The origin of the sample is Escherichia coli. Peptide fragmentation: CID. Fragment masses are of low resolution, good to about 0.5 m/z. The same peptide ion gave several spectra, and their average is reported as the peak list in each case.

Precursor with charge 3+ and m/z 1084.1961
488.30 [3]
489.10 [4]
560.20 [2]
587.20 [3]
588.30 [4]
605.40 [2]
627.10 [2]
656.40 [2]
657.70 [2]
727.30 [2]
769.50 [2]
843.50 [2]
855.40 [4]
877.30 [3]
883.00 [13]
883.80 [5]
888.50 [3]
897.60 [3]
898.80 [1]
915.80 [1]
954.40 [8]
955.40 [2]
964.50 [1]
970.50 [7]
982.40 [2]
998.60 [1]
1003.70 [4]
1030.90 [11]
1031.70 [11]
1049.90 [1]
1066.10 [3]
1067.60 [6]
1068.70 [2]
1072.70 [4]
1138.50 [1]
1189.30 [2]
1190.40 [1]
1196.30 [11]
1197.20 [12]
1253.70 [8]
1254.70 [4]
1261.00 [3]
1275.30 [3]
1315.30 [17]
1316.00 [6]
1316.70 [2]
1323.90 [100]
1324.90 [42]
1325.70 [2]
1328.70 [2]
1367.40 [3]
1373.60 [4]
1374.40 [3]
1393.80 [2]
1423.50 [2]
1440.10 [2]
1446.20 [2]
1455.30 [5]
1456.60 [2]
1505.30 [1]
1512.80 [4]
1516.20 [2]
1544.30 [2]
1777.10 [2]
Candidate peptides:
1. QVDYVPGTPC[Carbamidomethyl]KPDQQNGIWIVQAHEWGK, probability 99%
Mods: carbamidomethylation on C10; Theoretical neutral mass: 3249.5666 Da; Cleavages seen: 10 of 27; From protein: Protein UshA (ushA, P07024); Organism: Escherichia coli; Order taken from the database: Q1-D3, Y4-V5, G7-T8, P9-K11, P12-D13, Q14-I18, W19-I20, Q22-A23, H24-K28
Identified fragments:
488.30 [3] = b4-H2O
489.10 [4] = unassigned
560.20 [2] = unassigned
587.20 [3] = b5-H2O
588.30 [4] = b5-NH3
605.40 [2] = unassigned
627.10 [2] = unassigned
656.40 [2] = y5
657.70 [2] = unassigned
727.30 [2] = unassigned
769.50 [2] = unassigned
843.50 [2] = unassigned
855.40 [4] = y7
877.30 [3] = unassigned
883.00 [13] = y23+++
883.80 [5] = unassigned
888.50 [3] = y15-H2O++
897.60 [3] = y15++
898.80 [1] = unassigned
915.80 [1] = unassigned
954.40 [8] = y8
955.40 [2] = y8 13C
964.50 [1] = unassigned
970.50 [7] = y25+++
982.40 [2] = unassigned
998.60 [1] = unassigned
1003.70 [4] = y17++
1030.90 [11] = unassigned
1031.70 [11] = unassigned
1049.90 [1] = unassigned
1066.10 [3] = unassigned
1067.60 [6] = unassigned
1068.70 [2] = unassigned
1072.70 [4] = unassigned
1138.50 [1] = unassigned
1189.30 [2] = unassigned
1190.40 [1] = unassigned
1196.30 [11] = y20++
1197.20 [12] = unassigned
1253.70 [8] = y10
1254.70 [4] = y10 13C
1261.00 [3] = unassigned
1275.30 [3] = y22++
1315.30 [17] = unassigned
1316.00 [6] = unassigned
1316.70 [2] = unassigned
1323.90 [100] = y23++
1324.90 [42] = unassigned
1325.70 [2] = unassigned
1328.70 [2] = unassigned
1367.40 [3] = unassigned
1373.60 [4] = unassigned
1374.40 [3] = unassigned
1393.80 [2] = unassigned
1423.50 [2] = unassigned
1440.10 [2] = unassigned
1446.20 [2] = unassigned
1455.30 [5] = unassigned
1456.60 [2] = unassigned
1505.30 [1] = unassigned
1512.80 [4] = unassigned
1516.20 [2] = unassigned
1544.30 [2] = unassigned
1777.10 [2] = unassigned